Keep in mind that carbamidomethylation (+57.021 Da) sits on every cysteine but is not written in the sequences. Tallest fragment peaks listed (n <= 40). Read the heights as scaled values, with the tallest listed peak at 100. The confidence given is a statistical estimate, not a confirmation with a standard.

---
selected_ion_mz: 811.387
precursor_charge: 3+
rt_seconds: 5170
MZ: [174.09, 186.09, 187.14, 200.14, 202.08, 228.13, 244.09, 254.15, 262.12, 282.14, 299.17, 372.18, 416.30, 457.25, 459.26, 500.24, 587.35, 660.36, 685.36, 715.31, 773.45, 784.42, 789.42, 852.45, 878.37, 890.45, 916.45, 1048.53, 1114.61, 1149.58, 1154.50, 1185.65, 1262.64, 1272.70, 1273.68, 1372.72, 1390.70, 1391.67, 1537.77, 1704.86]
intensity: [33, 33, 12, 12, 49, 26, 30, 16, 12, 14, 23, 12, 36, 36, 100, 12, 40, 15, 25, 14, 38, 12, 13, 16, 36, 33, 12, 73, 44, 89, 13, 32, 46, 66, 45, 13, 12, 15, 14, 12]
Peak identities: y3 +LRK (416.30), y5 +ED (660.36), y6 +E (789.42), y7 +T (890.45), y9 +GT (1048.53), y10 +T (1149.58), y11 +L (1262.64), y12 +Q (1390.70), y13 +F (1537.77), b3 +[-17.0265]-QGI (282.14), y3-NH3²⁺ (200.14), y12-H2O (1372.72), a3 (254.15)
Candidate peptides:
1. [-17.0265]-QGISSEM[+15.9949]YFQLTGTTEEDLRK [0.90]
Elemental formula: C104H162N26O39S
Calculated mass: 2431.1213 Da
Share of listed intensity explained: 33%
Cleavages seen: 10 of 20
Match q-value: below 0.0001
Source protein: Trigger factor (tig, Q8CWZ6)
Location: 328-348
Protein's organism: Streptococcus mutans
Precursor neutral mass: 2431.139 Da

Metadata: Sample species: Streptococcus mutans serotype C. The sample: material: cytoplasmic membrane; medium: Terleckyj defined medium; genotype: srtA deletion. Digestion enzyme: trypsin. Instrument | Q Exactive HF.